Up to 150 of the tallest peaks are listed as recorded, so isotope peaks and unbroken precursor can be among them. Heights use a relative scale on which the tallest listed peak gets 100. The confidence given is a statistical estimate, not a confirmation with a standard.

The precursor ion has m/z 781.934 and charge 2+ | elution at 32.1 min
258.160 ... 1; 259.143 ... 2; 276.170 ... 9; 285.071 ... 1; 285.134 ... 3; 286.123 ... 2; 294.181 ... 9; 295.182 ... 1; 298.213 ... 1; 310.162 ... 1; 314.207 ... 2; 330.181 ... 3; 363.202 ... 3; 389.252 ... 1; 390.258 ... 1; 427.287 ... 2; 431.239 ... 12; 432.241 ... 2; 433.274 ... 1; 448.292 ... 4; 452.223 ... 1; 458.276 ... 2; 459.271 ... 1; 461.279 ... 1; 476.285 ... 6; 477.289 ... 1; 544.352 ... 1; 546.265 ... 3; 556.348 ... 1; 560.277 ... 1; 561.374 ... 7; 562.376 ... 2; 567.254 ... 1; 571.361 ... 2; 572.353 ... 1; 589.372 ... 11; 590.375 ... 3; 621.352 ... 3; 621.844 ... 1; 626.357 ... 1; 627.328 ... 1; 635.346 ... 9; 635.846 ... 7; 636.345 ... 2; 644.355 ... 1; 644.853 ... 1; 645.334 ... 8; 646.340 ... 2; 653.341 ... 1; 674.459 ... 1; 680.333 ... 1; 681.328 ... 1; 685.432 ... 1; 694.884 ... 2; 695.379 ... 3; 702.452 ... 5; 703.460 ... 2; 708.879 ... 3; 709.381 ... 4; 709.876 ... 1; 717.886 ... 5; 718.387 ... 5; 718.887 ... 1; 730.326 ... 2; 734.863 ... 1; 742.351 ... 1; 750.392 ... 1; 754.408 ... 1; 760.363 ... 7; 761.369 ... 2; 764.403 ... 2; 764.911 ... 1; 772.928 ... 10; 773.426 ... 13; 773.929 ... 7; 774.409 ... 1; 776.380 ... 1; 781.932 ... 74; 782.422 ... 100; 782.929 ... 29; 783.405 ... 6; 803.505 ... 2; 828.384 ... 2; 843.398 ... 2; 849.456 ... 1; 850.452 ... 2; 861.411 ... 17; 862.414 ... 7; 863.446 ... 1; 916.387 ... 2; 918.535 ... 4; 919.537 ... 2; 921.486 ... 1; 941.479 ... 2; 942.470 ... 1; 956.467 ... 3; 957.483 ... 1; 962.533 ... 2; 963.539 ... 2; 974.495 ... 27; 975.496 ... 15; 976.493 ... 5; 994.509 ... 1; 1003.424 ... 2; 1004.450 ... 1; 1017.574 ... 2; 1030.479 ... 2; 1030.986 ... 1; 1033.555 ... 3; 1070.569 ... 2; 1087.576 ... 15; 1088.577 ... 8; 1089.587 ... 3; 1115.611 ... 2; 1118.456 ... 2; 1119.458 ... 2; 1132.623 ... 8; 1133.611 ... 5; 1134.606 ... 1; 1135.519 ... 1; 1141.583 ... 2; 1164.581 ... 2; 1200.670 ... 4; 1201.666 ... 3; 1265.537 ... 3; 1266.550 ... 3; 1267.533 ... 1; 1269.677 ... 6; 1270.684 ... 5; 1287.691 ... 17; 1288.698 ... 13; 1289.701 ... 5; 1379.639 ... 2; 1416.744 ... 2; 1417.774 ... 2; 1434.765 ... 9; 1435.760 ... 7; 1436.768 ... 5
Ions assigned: [(258.160, "b2-18"), (259.143, "b2-17"), (276.170, "b2"), (285.134, "int. HF"), (294.181, "y2"), (295.182, "y2 isotope"), (314.207, "int. SLI"), (363.202, "b3"), (431.239, "y3"), (432.241, "y3 isotope"), (448.292, "a4"), (458.276, "b4-18"), (461.279, "int. FSLI"), (476.285, "b4"), (477.289, "b4 isotope"), (546.265, "y4"), (561.374, "a5"), (562.376, "a5 isotope"), (571.361, "b5-18"), (589.372, "b5"), (590.375, "b5 isotope"), (627.328, "y5-18"), (635.346, "b11^2+"), (635.846, "b11^2+ isotope"), (636.345, "b11^2+ 2nd isotope"), (644.355, "y11^2+"), (644.853, "y11^2+ isotope"), (645.334, "y5"), (646.340, "y5 isotope"), (674.459, "a6"), (685.432, "b6-17"), (702.452, "b6"), (703.460, "b6 isotope"), (708.879, "b12^2+"), (709.381, "b12^2+ isotope"), (709.876, "b12^2+ 2nd isotope"), (717.886, "y12^2+"), (718.387, "y12^2+ isotope"), (718.887, "y12^2+ 2nd isotope"), (742.351, "y6-18"), (760.363, "y6"), (761.369, "y6 isotope"), (772.928, "precursor-18^2+"), (773.426, "precursor-17^2+"), (773.929, "precursor-17^2+ isotope"), (781.932, "precursor^2+"), (803.505, "b7"), (843.398, "y7-18"), (861.411, "y7"), (862.414, "y7 isotope"), (918.535, "b8"), (919.537, "b8 isotope"), (974.495, "y8"), (975.496, "y8 isotope"), (976.493, "y8 2nd isotope"), (1087.576, "y9"), (1088.577, "y9 isotope"), (1089.587, "y9 2nd isotope"), (1115.611, "b10-17"), (1132.623, "b10"), (1200.670, "y10"), (1201.666, "y10 isotope"), (1269.677, "b11"), (1270.684, "b11 isotope"), (1287.691, "y11"), (1288.698, "y11 isotope"), (1289.701, "y11 2nd isotope"), (1416.744, "b12"), (1434.765, "y12"), (1435.760, "y12 isotope"), (1436.768, "y12 2nd isotope")]
Possible sequences:
1. KFSLILTDVDHFK, secure
Monoisotopic mass: 1561.8504 Da | Explained intensity: 66% | Bonds covered: 12 of 12 | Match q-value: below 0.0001 | Protein match: diguanylate cyclase (HNV28_36875, A0A7Y4IR32)

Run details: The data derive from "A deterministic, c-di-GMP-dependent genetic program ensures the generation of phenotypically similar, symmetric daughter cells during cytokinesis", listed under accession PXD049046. Origin (species): Myxococcus xanthus. Sample conditions: material: cells; treatment: biotin 100 µM and cephalexin 35 µg/ml; time: 4 h; medium: 1% CTT liquid medium; extract: streptavidin enrichment of biotinylated proteins, on-bead tryptic digest. Proteins were proteolysed with trypsin. Note that the data were acquired on Orbitrap Exploris 480 with HCD fragmentation.